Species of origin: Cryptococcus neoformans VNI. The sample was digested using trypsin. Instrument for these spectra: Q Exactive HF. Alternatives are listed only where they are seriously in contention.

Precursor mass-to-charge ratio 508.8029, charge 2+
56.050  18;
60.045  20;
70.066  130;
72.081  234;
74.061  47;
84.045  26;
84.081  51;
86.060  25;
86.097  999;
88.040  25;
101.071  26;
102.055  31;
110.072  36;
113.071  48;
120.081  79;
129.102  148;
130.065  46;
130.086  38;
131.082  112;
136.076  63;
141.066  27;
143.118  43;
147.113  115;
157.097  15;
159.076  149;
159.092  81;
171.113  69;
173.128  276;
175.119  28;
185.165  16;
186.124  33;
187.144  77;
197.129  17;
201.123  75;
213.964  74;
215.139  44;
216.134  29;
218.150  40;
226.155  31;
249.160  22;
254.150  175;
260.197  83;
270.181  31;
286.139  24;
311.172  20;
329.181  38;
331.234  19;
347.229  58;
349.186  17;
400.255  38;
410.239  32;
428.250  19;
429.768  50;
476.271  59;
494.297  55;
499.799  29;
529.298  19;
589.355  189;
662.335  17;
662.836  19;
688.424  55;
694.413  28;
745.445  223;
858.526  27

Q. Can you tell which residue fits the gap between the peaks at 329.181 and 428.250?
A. The two peaks differ by 99.069; this matches valine (V), residue mass 99.068.

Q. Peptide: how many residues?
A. 10 residues long.

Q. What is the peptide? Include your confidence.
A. GTLGVLESLK
Assignment confidence: high, 99%

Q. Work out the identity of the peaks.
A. 60.045: imm(S); 72.081: imm(V); 74.061: imm(T); 84.045: imm(E-H2O); 84.081: imm(K-NH3); 86.097: imm(L/I); 102.055: imm(E); 129.102: y1-H2O; 130.086: y1-NH3; 131.082: a2; 141.066: b2-H2O; 143.118: int LG-CO; 147.113: y1; 157.097: int GV; 159.076: b2; 171.113: int LG; 173.128: int SL-CO; 187.144: int TL-CO; 197.129: int TL-H2O; 201.123: int SL; 215.139: int TL; 254.150: b3-H2O; 260.197: y2; 270.181: int LGV; 311.172: b4-H2O; 329.181: b4; 347.229: y3; 400.255: a5; 410.239: b5-H2O; 428.250: b5; 429.768: y8^2+; 476.271: y4; 499.799: precursor-H2O^2+; 589.355: y5; 688.424: y6; 745.445: y7; 858.526: y8